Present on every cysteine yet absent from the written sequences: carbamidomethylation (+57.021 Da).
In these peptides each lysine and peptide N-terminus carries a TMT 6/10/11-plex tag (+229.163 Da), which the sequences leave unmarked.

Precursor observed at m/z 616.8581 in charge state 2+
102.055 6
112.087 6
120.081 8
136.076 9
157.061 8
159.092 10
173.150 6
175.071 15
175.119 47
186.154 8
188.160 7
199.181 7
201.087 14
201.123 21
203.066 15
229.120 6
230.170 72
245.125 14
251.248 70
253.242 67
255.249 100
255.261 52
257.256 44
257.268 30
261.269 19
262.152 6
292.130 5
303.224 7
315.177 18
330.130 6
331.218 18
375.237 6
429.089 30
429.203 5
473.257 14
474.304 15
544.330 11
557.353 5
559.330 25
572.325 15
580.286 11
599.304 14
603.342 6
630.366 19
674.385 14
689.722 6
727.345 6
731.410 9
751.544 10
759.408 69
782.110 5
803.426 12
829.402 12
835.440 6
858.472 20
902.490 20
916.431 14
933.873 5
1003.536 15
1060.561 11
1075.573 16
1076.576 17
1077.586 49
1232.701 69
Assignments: 230.170 is cleaved tag; 1232.701 is precursor; 759.408 is b5; 175.119 is y1; 559.330 is b3; 858.472 is b6; 902.490 is y8; 630.366 is b4; 331.218 is b1; 474.304 is y4; 245.125 is y2-NH3; 674.385 is y6; 803.426 is y7; 731.410 is a5; 303.224 is a1; 375.237 is y3; 330.130 is internal EAE; 102.055 is imm(E); 603.342 is y5; 262.152 is y2; 112.087 is imm(R-NH3)
Possible peptides:
1. TVEAEVLSR [secure, 99%]
Calculated monoisotopic mass: 1231.6975 Da
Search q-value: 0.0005
Measured neutral mass: 1231.702 Da

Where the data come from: Organism: Cyprinodon variegatus. The proteins underwent trypsin digestion. The instrument in this experiment was LTQ Orbitrap Elite.